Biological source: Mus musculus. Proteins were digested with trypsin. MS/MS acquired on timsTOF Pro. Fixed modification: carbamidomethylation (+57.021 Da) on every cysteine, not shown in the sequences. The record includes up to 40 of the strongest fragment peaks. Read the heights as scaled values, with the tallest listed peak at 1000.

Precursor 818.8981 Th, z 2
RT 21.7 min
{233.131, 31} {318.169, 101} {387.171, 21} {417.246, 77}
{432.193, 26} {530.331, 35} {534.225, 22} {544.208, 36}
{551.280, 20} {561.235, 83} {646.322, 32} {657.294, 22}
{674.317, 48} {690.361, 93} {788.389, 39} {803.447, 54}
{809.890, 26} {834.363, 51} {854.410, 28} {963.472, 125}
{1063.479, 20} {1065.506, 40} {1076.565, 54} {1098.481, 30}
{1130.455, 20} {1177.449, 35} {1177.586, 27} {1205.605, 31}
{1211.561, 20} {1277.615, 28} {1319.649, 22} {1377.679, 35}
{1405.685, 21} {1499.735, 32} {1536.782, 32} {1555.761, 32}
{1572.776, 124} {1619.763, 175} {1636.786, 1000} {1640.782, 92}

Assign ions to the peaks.
417.246 = y4, 530.331 = y5, 690.361 = y6, 803.447 = y7, 963.472 = y8, 1076.565 = y9, 1205.605 = y10, 1319.649 = y11, 432.193 = b4, 561.235 = b5, 674.317 = b6, 544.208 = b5-17, 657.294 = b6-17, 233.131 = a2, 646.322 = a6, 809.890 = precursor-18^2, 1636.786 = precursor

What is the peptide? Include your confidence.
M[+15.9949]LGNEICLCIVGNK
Assignment confidence: high
Other candidates: none in contention

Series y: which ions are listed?
y4, y5, y6, y7, y8, y9, y10 and y11.

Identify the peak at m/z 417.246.
mz=417.246; ion=y4; description=the last 4 residues (VGNK), charge 1+

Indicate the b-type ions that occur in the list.
b4, b5 and b6.